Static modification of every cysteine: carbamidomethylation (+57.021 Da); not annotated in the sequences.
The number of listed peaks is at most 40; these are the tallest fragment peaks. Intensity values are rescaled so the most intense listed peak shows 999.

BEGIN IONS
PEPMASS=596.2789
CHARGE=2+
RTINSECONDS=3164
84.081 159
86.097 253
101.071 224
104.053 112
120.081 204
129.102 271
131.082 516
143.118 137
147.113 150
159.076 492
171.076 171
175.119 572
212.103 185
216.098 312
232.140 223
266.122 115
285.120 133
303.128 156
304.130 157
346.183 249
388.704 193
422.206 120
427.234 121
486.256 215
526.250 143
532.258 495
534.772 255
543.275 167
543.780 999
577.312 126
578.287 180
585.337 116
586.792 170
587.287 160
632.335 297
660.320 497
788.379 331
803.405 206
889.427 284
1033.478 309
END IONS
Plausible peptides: {"SAGSTQQWNGR": 0.99}
Theoretical neutral mass: 1190.5428 Da
Precursor mass error: +0.3 ppm
Bonds covered: 9 of 10
Measured neutral mass: 1190.543 Da
Stretches of unproven order: S1-A2
Fragment ions: [(101.071, "immonium Q"), (131.082, "a2"), (159.076, "b2"), (175.119, "y1"), (216.098, "b3"), (232.140, "y2"), (285.120, "b4-H2O"), (303.128, "b4"), (346.183, "y3"), (532.258, "y4"), (660.320, "y5"), (788.379, "y6"), (889.427, "y7"), (1033.478, "y9")]

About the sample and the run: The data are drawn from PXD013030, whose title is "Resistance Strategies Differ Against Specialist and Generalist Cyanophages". Experimental condition: organism: Synechococcus; treatment: uninfected. The sample was digested using trypsin. MS/MS on Q Exactive, fragmentation by HCD.